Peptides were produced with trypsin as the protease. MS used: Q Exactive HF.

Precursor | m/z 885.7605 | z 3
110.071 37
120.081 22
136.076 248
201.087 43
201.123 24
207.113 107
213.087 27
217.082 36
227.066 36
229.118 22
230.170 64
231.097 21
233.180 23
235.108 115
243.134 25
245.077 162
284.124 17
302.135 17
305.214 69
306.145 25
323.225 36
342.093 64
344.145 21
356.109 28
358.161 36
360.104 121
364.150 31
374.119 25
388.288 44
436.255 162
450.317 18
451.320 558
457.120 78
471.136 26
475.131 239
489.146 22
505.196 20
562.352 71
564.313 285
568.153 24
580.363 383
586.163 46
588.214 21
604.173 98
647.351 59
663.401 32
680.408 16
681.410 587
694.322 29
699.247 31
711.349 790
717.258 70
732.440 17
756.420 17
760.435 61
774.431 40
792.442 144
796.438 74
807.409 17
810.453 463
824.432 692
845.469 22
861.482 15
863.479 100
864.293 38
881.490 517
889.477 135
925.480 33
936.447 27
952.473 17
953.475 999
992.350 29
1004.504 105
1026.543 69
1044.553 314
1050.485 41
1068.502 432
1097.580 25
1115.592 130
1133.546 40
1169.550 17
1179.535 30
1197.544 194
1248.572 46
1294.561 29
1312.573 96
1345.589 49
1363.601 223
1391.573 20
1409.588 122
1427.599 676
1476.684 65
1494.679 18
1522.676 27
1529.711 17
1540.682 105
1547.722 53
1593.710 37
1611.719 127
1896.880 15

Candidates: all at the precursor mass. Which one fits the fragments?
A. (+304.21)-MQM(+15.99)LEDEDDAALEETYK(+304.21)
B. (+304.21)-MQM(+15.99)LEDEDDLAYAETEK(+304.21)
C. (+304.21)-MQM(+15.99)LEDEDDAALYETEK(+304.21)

Option B, (+304.21)-MQM(+15.99)LEDEDDLAYAETEK(+304.21).

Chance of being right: 0.99
What each peak is: 953.475 = b5, 711.349 = b3, 824.432 = b4, 1427.599 = b9, 681.410 = y3, 451.320 = y1, 881.490 = y5, 810.453 = y4, 1068.502 = b6, 580.363 = y2, 1044.553 = y6, 564.313 = b2, 136.076 = immonium Y, 475.131 = internal DEDD, 1363.601 = b9-CH4SO, 1197.544 = b7, 436.255 = b1, 245.077 = internal ED, 792.442 = y4-H2O, 889.477 = b5-CH4SO, 1115.592 = y7, 1611.719 = b11, 1409.588 = b9-H2O, 360.104 = internal DED, 235.108 = internal AY, 207.113 = internal AY-CO, 1540.682 = b10, 1004.504 = b6-CH4SO, 863.479 = y5-H2O, 1312.573 = b8, 796.438 = a4, 562.352 = y2-H2O, 305.214 = cleaved tag, 1026.543 = y6-H2O, 1476.684 = b10-CH4SO, 342.093 = internal DED-H2O, 760.435 = b4-CH4SO, 647.351 = b3-CH4SO, 1547.722 = b11-CH4SO, 1248.572 = b8-CH4SO, 201.087 = internal AE, 1050.485 = b6-H2O, 1133.546 = b7-CH4SO, 1593.710 = b11-H2O, 358.161 = internal LED, 227.066 = internal ED-H2O, 217.082 = internal ED-CO, 925.480 = a5, 663.401 = y3-H2O, 364.150 = internal YAE, 1179.535 = b7-H2O, 694.322 = b3-NH3, 1294.561 = b8-H2O, 356.109 = internal EDE-H2O, 936.447 = b5-NH3, 213.087 = internal ET-H2O, 1522.676 = b10-H2O, 374.119 = internal EDE, 306.145 = internal AYA, 1097.580 = y7-H2O, 243.134 = internal LE, 201.123 = internal DL-CO, 229.118 = internal DL, 489.146 = internal EDED, 231.097 = internal ET, 344.145 = internal DDL, 505.196 = internal M(+15.99)LED, 302.135 = internal AET, 284.124 = internal AET-H2O, 807.409 = b4-NH3, 1169.550 = a7